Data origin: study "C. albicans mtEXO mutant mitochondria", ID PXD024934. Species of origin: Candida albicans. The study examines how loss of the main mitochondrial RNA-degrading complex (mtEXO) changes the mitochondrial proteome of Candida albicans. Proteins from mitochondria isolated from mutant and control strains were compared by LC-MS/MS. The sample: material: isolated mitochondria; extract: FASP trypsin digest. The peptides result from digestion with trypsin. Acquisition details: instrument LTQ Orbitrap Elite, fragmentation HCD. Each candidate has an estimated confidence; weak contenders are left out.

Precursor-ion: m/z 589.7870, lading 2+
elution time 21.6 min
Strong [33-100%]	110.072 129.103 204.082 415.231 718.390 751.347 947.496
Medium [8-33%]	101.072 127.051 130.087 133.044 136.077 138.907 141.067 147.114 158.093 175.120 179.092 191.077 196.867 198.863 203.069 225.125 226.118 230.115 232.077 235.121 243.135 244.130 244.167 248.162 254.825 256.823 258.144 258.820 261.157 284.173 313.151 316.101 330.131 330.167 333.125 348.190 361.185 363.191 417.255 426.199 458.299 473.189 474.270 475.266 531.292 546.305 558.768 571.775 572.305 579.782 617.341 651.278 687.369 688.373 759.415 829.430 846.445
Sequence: C(cam)ATQTAASAAAR (0.99)
Elemental formula: C45H79N17O18S
Monoisotopic mass: 1177.5510 Da
Share of listed intensity explained: 30%
Protein match: Succinate dehydrogenase [ubiquinone] flavoprotein subunit, mitochondrial (SDH12, Q5A1E8)
Protein positions: 568-579
Measured neutral mass: 1177.559 Da
Specificity: one end was not made by the enzyme
Ions assigned: 101.07 -> imm(Q) | 133.04 -> a1 | 158.09 -> y1-NH3 | 175.12 -> y1 | 204.08 -> a2 | 226.12 -> int. TAA-H2O | 230.12 -> int. AAS | 232.08 -> b2 | 244.13 -> int. TAA | 333.13 -> b3 | 475.27 -> y5 | 546.31 -> y6 | 617.34 -> y7 | 718.39 -> y8 | 829.43 -> y9-NH3 | 846.45 -> y9 | 947.50 -> y10